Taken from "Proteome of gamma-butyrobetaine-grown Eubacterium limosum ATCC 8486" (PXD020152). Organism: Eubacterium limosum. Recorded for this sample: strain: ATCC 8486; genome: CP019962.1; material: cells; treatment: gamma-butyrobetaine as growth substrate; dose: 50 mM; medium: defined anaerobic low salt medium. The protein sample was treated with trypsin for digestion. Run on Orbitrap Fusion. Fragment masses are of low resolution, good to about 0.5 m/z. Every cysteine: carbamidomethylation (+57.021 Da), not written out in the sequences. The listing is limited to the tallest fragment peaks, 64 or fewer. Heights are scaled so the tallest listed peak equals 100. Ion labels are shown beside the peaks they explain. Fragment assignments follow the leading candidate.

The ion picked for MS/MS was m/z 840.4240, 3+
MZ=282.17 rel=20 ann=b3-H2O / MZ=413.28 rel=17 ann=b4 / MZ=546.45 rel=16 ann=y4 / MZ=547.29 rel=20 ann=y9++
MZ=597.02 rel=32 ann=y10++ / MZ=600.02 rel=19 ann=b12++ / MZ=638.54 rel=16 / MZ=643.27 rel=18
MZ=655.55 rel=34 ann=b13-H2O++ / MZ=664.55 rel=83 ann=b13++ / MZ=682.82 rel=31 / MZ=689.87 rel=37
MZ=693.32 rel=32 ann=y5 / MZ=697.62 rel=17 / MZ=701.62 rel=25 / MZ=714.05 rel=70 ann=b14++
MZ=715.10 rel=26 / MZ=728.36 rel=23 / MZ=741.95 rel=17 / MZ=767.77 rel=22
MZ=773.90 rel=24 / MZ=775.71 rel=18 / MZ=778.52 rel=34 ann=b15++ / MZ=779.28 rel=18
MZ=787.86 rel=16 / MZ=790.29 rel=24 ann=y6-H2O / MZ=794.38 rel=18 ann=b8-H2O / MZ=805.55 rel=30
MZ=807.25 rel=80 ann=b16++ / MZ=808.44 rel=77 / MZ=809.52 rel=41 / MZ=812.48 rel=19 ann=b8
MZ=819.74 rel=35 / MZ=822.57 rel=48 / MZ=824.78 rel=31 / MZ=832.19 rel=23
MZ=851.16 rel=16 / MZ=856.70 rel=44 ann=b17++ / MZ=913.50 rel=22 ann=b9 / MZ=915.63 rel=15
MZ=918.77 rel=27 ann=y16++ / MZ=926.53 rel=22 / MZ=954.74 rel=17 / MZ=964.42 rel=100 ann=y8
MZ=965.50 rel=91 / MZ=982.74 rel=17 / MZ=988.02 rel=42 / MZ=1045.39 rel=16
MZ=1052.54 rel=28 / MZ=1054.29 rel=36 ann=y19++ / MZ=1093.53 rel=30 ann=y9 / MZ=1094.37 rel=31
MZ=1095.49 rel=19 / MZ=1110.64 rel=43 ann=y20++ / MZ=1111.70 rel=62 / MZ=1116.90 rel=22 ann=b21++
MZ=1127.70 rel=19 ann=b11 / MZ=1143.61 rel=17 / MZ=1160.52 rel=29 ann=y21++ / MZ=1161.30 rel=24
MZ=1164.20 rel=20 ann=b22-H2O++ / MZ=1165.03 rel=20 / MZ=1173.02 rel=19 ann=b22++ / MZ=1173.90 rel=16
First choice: VTVIDGVQTTIAEVEGVDM[Oxidation]EELR [99%]
Chemical formula: C106H179N27O41S | Monoisotopic mass: 2518.2472 Da | Source protein: Alanine--tRNA ligase (alaS, A0AAC9QT51) | Position in protein: 767-789 | Observed mass: 2518.250 Da | Residues the ladder does not order: V1-T2, D5-V7, T10-I11